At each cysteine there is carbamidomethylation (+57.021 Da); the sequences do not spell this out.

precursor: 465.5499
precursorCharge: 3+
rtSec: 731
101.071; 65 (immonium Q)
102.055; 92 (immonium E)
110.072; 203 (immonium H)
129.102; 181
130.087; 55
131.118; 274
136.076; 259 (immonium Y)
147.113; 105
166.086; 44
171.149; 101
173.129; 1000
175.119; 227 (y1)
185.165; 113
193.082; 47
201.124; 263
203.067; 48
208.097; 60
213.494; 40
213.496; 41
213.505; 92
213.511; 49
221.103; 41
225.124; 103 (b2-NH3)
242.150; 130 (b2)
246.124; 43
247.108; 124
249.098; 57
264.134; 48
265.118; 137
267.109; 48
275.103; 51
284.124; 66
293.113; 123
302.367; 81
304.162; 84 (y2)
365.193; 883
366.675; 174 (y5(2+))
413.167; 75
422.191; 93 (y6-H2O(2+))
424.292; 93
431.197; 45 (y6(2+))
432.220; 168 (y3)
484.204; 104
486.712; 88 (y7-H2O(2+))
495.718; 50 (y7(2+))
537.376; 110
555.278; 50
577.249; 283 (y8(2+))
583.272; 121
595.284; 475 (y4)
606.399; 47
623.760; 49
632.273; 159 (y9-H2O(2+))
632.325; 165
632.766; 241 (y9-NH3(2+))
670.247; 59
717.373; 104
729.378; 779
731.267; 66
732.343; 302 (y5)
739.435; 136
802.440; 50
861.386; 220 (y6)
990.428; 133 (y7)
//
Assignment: IQYEEHYQER (prob. 0.99)
PTMs: none
Molecular formula: C61H87N17O21
Theoretical neutral mass: 1393.6262 Da
Mass error: +1.2 ppm
Share of listed intensity explained: 37%
Bond coverage: 8 of 9
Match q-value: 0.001
Order not fixed by the main ion series: I1-Q2

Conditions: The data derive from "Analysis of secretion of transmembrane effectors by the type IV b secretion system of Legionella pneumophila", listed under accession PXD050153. Sample: Legionella pneumophila. For digestion, trypsin was used. Acquisition: HCD on Q Exactive.